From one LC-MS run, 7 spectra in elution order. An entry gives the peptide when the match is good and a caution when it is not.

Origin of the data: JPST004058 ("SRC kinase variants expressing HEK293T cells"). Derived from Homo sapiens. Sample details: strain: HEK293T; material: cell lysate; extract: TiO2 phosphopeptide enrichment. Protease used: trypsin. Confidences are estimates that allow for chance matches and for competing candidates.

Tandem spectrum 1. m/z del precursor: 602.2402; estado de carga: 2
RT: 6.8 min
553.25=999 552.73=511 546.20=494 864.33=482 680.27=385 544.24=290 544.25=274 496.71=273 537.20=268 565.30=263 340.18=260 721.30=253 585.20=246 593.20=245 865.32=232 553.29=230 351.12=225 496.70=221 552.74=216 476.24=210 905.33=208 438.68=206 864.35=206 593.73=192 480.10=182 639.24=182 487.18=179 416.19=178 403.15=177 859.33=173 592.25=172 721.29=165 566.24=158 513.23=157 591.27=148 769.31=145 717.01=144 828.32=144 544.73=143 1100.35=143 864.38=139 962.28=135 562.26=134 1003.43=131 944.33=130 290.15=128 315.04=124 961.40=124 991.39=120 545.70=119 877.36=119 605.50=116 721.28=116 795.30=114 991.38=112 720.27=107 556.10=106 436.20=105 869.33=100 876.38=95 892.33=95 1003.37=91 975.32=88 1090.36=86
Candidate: IKS[+79.9663]DDETC[+57.0215]R (confidence 0.99)
Share of listed intensity explained: 24%
Protein's organism: Homo sapiens
Labelled peaks:
- y3 +TC[+57.0215]R, 436.20
- y5 +DE, 680.27
- y6 +D, 795.30
- y7 +S[+79.9663], 962.28
- y8^2+ +K, 545.70
- b5, 639.24
- b7 +ET, 869.33
- y7-98, 864.33
- y8-98^2+, 496.71
- prec-98^2+, 553.25
- prec-17^2+, 593.73

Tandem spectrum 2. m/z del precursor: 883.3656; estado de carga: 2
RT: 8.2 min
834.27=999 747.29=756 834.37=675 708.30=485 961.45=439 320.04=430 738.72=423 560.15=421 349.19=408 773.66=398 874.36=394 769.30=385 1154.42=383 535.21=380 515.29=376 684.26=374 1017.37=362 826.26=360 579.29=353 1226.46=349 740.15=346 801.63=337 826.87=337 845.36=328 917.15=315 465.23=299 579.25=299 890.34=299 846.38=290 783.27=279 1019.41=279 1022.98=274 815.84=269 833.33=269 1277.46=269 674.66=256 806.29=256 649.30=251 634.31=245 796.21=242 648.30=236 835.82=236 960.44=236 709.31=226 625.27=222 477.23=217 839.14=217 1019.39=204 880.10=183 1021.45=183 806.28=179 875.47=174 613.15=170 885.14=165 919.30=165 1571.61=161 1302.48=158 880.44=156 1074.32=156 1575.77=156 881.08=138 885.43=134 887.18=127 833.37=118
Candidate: HGGVNS[+79.9663]SSPNTGNQDSK (confidence 0.35) / HGGVNSS[+79.9663]SPNTGNQDSK (confidence 0.30) / HGGVNSSS[+79.9663]PNTGNQDSK (confidence 0.25)
Localization is not certain.
Protein's organism: Homo sapiens
Labelled peaks under the best match:
- y4, 477.23
- y6 +GN, 648.30
- y9 +PNT, 960.44
- y15, 1571.61
- b5, 465.23
- b8 +S[+79.9663]SS, 806.28
- b10 +PN, 1017.37
- y8-18, 845.36
- b8-98, 708.30
- prec-98^2+, 834.37
- prec-18^2+, 874.36

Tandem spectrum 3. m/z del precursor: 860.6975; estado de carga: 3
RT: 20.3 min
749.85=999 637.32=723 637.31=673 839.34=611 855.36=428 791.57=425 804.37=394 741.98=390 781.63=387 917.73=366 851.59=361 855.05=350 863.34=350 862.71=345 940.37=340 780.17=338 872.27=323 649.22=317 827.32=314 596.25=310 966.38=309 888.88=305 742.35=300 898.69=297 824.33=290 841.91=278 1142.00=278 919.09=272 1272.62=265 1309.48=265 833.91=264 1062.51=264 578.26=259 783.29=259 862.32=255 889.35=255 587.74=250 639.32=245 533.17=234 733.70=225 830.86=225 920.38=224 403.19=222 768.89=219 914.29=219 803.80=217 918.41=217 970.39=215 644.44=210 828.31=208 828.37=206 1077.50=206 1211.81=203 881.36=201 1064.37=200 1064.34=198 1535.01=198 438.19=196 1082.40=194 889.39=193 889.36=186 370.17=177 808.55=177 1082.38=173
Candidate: QENS[+79.9663]SNSSPAPEPNSAVPSDGTEAK (confidence 0.20) / QENSS[+79.9663]NSSPAPEPNSAVPSDGTEAK (confidence 0.15) / QENSSNSS[+79.9663]PAPEPNSAVPSDGTEAK (confidence 0.15) / QENSSNS[+79.9663]SPAPEPNSAVPSDGTEAK (confidence 0.10) / other (confidence 0.40)
Localization is not certain.
Labelled peaks under the best match:
- y8, 804.37
- y13, 1272.62
- y15^2+ +PE, 749.85
- y17^2+ +PA, 833.91
- b8, 914.29
- b10 +PA, 1082.38
- b10-18, 1064.37

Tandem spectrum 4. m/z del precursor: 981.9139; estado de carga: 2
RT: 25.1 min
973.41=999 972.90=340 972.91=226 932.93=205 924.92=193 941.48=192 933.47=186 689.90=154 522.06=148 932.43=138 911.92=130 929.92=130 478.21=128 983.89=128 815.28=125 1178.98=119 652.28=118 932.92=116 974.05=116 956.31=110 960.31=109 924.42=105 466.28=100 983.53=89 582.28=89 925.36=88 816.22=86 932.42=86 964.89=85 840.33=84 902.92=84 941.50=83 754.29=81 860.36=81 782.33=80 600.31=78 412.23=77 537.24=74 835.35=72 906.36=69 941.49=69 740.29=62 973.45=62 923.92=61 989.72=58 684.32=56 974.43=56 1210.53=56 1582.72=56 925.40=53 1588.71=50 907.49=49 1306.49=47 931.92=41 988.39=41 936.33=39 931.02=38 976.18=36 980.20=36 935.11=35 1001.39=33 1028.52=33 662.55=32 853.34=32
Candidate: EVGGGHGC[+57.0215]T[+79.9663]SPPFPQEAR (confidence 0.55) / EVGGGHGC[+57.0215]TS[+79.9663]PPFPQEAR (confidence 0.35)
Localization is not certain.
Protein's organism: Homo sapiens
Labelled peaks under the best match:
- y5, 600.31
- y8 +PPF, 941.49
- y9 +S, 1028.52
- y13^2+, 782.33
- b8, 754.29
- prec-98^2+, 932.93
- prec-18^2+, 972.91
- prec-17^2+, 973.41

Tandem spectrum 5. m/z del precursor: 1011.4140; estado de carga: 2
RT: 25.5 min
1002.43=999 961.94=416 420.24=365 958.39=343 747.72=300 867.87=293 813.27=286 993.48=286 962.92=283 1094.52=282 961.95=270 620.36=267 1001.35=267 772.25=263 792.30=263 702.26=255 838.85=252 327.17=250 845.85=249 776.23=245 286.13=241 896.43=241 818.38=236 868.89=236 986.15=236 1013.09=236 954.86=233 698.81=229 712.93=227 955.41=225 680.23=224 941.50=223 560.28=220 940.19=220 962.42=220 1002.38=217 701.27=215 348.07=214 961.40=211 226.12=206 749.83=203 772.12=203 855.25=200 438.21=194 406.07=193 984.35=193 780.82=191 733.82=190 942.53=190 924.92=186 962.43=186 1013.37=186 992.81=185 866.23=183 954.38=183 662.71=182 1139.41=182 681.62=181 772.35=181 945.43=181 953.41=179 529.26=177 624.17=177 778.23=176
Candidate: S[+79.9663]PSDSSTAST[+79.9663]PVAEQIER (confidence 0.25) / S[+79.9663]PSDSSTAS[+79.9663]TPVAEQIER (confidence 0.15) / other (confidence 0.60)
Localization is not certain.
Labelled peaks under the best match:
- y8, 941.50
- b8, 813.27
- prec-98^2+, 962.42
- prec-98^2+ isotope, 962.92

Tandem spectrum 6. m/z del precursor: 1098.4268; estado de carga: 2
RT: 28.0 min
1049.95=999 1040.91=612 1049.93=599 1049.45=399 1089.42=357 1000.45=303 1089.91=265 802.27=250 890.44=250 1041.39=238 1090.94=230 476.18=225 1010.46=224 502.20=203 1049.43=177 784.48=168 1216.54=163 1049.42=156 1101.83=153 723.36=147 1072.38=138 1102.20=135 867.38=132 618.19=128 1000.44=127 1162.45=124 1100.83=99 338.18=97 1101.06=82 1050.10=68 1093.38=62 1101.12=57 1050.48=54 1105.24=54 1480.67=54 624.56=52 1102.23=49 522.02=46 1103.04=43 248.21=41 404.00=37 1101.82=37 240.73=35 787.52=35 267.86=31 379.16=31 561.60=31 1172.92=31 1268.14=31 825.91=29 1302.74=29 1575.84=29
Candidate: DHS[+79.9663]PTPSVFNS[+79.9663]DEERYR (confidence 0.45) / DHSPT[+79.9663]PSVFNS[+79.9663]DEERYR (confidence 0.35) / other (confidence 0.20)
Localization is not certain.
Labelled peaks under the best match:
- y2 +YR, 338.18
- y6, 867.38
- y16^2+, 1040.91
- b5, 618.19
- b7 +PS, 802.27
- b10 +VFN, 1162.45
- y12-98, 1480.67
- prec-98^2+, 1049.43
- prec-18^2+, 1089.42
- prec-17^2+, 1089.91

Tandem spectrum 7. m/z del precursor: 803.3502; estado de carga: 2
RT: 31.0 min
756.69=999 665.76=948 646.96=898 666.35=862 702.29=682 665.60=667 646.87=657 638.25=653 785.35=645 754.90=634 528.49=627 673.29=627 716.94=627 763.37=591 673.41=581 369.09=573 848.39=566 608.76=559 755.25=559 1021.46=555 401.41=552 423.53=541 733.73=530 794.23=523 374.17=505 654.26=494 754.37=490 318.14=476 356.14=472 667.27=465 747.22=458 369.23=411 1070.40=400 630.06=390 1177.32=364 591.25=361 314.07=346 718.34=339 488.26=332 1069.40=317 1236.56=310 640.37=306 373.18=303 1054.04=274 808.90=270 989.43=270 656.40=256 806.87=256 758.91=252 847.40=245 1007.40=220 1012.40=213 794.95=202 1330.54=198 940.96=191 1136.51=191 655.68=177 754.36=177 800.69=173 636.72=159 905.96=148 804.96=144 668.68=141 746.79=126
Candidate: DKEPFTFSS[+79.9663]PASGR (confidence 0.50) / DKEPFTFSSPAS[+79.9663]GR (confidence 0.20) / DKEPFTFS[+79.9663]SPASGR (confidence 0.15)
Localization is not certain.
Protein's organism: Homo sapiens
Labelled peaks under the best match:
- y6, 654.26
- y9 +TFS, 989.43
- b3 +DKE, 373.18
- b6 +PFT, 718.34
- y11-17^2+, 608.76
- b3-17, 356.14
- b7-18, 847.40
- b7-17, 848.39
- b9-98, 1021.46
- prec-98^2+, 754.36